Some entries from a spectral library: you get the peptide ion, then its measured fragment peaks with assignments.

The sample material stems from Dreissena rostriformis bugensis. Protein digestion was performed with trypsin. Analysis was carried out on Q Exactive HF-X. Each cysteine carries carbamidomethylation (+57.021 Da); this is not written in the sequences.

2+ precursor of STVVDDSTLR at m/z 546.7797
101.071 13
102.055 10
104.053 9
110.071 47
116.071 19
120.081 37
129.102 55
130.086 14
133.043 10
136.076 25
143.081 18
147.113 29
157.133 10
158.092 11 y(1)-NH3
161.092 23 a(2)
171.076 25 b(2)-H2O
171.149 17
173.093 12
173.128 19 int TV-CO
175.119 55 y(1)
185.128 9
187.108 11
187.145 9 int TL-CO
189.087 30 b(2)
201.123 14 int TV
215.139 9 int TL
233.166 15
242.150 10
244.166 29
267.110 10
270.144 51 b(3)-H2O
288.154 9 b(3)
476.283 43 y(4)
591.309 41 y(5)
632.375 14
706.336 82 y(6)
805.405 100 y(7)
825.424 13
833.412 10
904.472 36 y(8)
Probability: 99%

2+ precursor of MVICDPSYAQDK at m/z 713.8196
104.053 10 imm. M
129.102 11 y(1)-H2O
131.118 7
133.043 3 imm. C(cam)
147.113 4 y(1)
158.100 22
185.056 3
185.165 5
203.121 98 a(2)
231.116 70 b(2)
246.127 6 int IC-CO
257.095 4
262.139 7 y(2)
274.122 10 int IC
276.065 16 int CD
298.137 4
344.199 7 b(3)
348.156 4 int PSY
372.187 6 y(3)-H2O
373.169 7 y(3)-NH3
389.147 13 int ICD
390.197 9 y(3)
404.696 4 y(7) 2+
419.192 6 int PSYA
461.235 22 y(4)
534.219 3
547.249 7 int PSYAQ
620.332 3
624.297 10 y(5)
662.276 12 int PSYAQD
680.286 3
694.242 5
711.330 7 y(6)
790.372 5 y(7)-H2O
791.364 5
808.382 100 y(7)
923.408 24 y(8)
1066.412 5 y(9)-NH3
1083.441 29 y(9)
1196.524 17 y(10)
Probability: 99%

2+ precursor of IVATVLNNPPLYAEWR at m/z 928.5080
120.081 12
129.102 12
133.043 6
136.075 27 imm. Y
159.092 6 imm. W
173.129 14 int TV-CO
175.119 10 y(1)
185.165 14 a(2)
199.180 6
201.124 12 int TV
210.026 9
213.088 6
213.160 21 b(2)
215.140 6
235.144 6
254.150 18 int VAT-H2O
272.161 6 int VAT
277.154 7 int LY
284.198 10 b(3)
353.221 6
361.198 18 y(2)
367.235 26 b(4)-H2O
371.231 6 int VATV
385.245 18 b(4)
411.204 7
466.300 16 b(5)-H2O
484.311 9 b(5)
516.271 8 y(8) 2+
561.278 11 y(4)
724.337 7 y(5)
934.472 14 y(7)
1031.531 100 y(8)
1145.563 19 y(9)
1242.578 6 y(10)-NH3
1259.614 26 y(10)
1260.639 18
1261.622 6
1356.680 6
1372.701 24 y(11)
1471.771 6 y(12)
Probability: 99%

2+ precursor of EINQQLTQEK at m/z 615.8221
101.071 18 imm. Q
102.055 17 a(1)
110.072 27
129.066 16
129.102 81 y(1)-H2O
130.086 23 y(1)-NH3
132.077 12
136.075 18
147.113 45 y(1)
157.134 13
175.119 28
197.129 58
200.140 36 int IN-CO
215.139 100 a(2)
225.123 21 b(2)-H2O
226.082 12
228.134 12 int IN
240.134 28
243.108 21 int NQ
243.134 14 b(2)
258.145 29 y(2)-H2O
276.155 22 y(2)
339.166 22 b(3)-H2O
356.193 14 int INQ
361.183 11
371.167 12 int NQQ
386.207 13 y(3)-H2O
387.188 17 y(3)-NH3
404.216 15 y(3)
467.227 15 b(4)-H2O
477.239 15
505.263 58 y(4)
618.347 45 y(5)
729.380 24 y(6)-NH3
746.403 27 y(6)
760.418 11
857.441 21 y(7)-NH3
874.461 13 y(7)
948.437 24
988.504 30 y(8)
Probability: 99%

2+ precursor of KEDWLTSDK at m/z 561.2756
110.072 11
129.102 100 y(1)-H2O
130.087 10 y(1)-NH3
136.076 9
147.113 16 y(1)
175.120 12
178.134 4
201.124 5
223.156 34
226.119 9
229.118 6
242.186 7
244.129 6 y(2)-H2O
251.151 18
261.156 17
262.139 4 y(2)
290.146 10
349.172 6 y(3)
357.214 5
358.161 15
360.227 7
450.220 10 y(4)
496.255 4
504.772 9
521.222 8
523.285 8
552.767 6 prec-NH3 2+
563.301 4 y(5)
588.344 5
589.351 6
652.331 6
749.385 6 y(6)
765.414 7
832.428 6
846.496 5
864.411 9 y(7)
871.500 48
880.443 25
947.453 4
993.452 10 y(8)
Probability: 99%